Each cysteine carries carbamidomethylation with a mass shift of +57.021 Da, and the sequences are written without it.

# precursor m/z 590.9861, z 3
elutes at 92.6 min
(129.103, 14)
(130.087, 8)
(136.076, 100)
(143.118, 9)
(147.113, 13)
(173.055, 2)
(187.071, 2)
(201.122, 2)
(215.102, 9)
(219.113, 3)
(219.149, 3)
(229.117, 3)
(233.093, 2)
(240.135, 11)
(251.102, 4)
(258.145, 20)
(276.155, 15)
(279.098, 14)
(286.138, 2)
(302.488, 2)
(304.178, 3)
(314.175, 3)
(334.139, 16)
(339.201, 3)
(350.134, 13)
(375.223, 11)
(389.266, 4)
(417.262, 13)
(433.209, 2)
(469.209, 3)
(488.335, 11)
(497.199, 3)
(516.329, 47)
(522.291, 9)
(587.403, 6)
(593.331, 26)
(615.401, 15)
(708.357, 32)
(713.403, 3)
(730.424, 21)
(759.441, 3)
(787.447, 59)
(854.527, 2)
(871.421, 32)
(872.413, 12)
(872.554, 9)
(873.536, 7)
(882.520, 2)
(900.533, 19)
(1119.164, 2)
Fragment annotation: y1 = 147.113; y2 = 276.155; y3 = 375.223; y4 = 522.291; y5 = 593.331; y6 = 708.357; y7 = 871.421; b2 = 304.178; b3 = 417.262; b4 = 516.329; b5 = 615.401; b6 = 730.424; b7 = 787.447; b8 = 900.533; y1-H2O = 129.103; y1-NH3 = 130.087; y2-H2O = 258.145; b6-NH3 = 713.403; b8-H2O = 882.520; a3 = 389.266; a4 = 488.335; a5 = 587.403; DG internal = 173.055; DA internal = 187.071; VE-CO internal = 201.122; VD internal = 215.102; AF internal = 219.113; VE internal = 229.117; YD-CO internal = 251.102; YD internal = 279.098; DGL internal = 286.138; DAF internal = 334.139; YDA internal = 350.134; DAFV internal = 433.209; immonium Y = 136.076
Best hit: RFIVVDGLYDAFVEK
Match probability: 99%
Monoisotopic mass: 1769.9352 Da
Intensity explained: 88%
Cleavages seen: 13 of 14
Order not fixed by the main ion series: R1-F2

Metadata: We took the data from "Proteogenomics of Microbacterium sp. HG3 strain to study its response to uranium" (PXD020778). Organism of origin: Microbacterium sp. The sample: strain: HG3. The proteins had been digested by trypsin. Acquisition was done on Q Exactive HF.